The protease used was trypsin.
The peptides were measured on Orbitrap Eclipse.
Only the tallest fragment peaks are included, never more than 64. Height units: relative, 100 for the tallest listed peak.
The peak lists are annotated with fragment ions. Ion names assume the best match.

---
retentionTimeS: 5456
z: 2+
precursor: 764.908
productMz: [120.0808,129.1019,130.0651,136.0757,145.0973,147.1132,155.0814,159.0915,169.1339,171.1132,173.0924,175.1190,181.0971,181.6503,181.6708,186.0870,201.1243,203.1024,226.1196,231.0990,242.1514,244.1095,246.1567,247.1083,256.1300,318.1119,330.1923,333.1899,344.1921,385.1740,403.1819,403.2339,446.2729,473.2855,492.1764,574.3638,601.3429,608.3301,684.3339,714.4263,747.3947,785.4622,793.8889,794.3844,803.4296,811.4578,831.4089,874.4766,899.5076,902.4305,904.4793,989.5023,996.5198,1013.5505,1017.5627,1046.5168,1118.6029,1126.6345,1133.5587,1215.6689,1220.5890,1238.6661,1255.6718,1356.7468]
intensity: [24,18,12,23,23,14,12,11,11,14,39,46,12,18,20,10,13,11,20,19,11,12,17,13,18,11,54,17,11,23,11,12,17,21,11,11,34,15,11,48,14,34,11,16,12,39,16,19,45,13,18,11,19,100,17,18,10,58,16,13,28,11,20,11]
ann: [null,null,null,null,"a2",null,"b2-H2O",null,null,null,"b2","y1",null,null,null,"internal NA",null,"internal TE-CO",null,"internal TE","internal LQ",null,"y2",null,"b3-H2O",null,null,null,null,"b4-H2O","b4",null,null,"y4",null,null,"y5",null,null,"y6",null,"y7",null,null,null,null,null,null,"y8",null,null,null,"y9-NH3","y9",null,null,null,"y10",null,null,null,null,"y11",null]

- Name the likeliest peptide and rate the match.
  TATELNNALQNLAR - confident, 99%

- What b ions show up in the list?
  b2 and b4.

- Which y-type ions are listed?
  y1, y2, y4, y5, y6, y7, y8, y9, y10 and y11.

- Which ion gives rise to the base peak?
  The peak at m/z 1013.5505 belongs to y9, i.e. the last 9 residues (NNALQNLAR), charge 1+.

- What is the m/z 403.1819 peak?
  The peak at m/z 403.1819 belongs to b4, i.e. the first 4 residues (TATE), charge 1+.